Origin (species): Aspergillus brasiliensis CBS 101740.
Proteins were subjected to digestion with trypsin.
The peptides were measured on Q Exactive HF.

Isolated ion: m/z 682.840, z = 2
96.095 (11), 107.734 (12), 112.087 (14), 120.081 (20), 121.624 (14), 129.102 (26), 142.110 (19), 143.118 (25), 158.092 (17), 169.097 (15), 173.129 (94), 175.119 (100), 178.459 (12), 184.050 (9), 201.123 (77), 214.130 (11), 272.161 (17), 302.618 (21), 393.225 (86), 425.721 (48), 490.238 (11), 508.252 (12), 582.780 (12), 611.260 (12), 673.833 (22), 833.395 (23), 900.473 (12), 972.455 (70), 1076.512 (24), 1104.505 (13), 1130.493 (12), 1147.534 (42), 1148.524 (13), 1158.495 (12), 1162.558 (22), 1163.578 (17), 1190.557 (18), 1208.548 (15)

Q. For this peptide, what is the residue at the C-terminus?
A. R (arginine).

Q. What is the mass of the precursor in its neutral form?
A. The m/z less the proton mass (1.00728), all multiplied by 2, is 1363.665 Da.

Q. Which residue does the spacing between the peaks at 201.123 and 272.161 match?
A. The spacing comes out at 71.038. That corresponds to alanine (A), residue mass 71.037.

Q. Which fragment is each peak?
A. y_1 at 175.12; a_2 at 173.13; y_3 at 393.23; b_2 at 201.12; b_8 at 972.46; y_6²⁺ at 425.72; y_9-NH3 at 1147.53; y_6-NH3 at 833.40; precursor-H2O²⁺ at 673.83; a_10 at 1162.56; immonium F at 120.08; b_10 at 1190.56; b_3 at 272.16; y_1-NH3 at 158.09; immonium R-NH3 at 112.09; y_4 at 508.25; y_9²⁺ at 582.78; y_7²⁺ at 490.24

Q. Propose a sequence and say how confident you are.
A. SLANEWRDFAR [99%]

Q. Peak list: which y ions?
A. y1, y3, y4, y6, y7 and y9.